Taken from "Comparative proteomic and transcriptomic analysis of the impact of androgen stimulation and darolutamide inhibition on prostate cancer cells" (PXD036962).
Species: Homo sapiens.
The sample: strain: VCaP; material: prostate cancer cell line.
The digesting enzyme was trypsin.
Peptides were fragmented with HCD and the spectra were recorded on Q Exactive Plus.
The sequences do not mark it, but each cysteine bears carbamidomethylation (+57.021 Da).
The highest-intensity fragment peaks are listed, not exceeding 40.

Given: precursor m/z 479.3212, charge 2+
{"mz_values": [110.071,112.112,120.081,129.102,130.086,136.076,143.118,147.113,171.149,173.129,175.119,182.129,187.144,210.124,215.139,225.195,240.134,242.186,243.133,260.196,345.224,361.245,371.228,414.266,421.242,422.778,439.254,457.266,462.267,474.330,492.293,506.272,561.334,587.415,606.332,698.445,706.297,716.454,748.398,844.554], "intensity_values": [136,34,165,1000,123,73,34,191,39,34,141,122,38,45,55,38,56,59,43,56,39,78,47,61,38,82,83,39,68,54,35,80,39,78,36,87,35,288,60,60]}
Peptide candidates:
* LKEILTLK	65%
* LKEILTIK	35%
Leucine and isoleucine cannot be told apart here.
Peak assignments (top candidate): 129.102 = y1-H2O+; 130.086 = y1-NH3+; 147.113 = y1+; 242.186 = b2+; 260.196 = y2+; 361.245 = y3+; 371.228 = b3+; 414.266 = y7-NH3++; 422.778 = y7++; 457.266 = int. EILT; 474.330 = y4+; 587.415 = y5+; 698.445 = b6+; 716.454 = y6+; 844.554 = y7+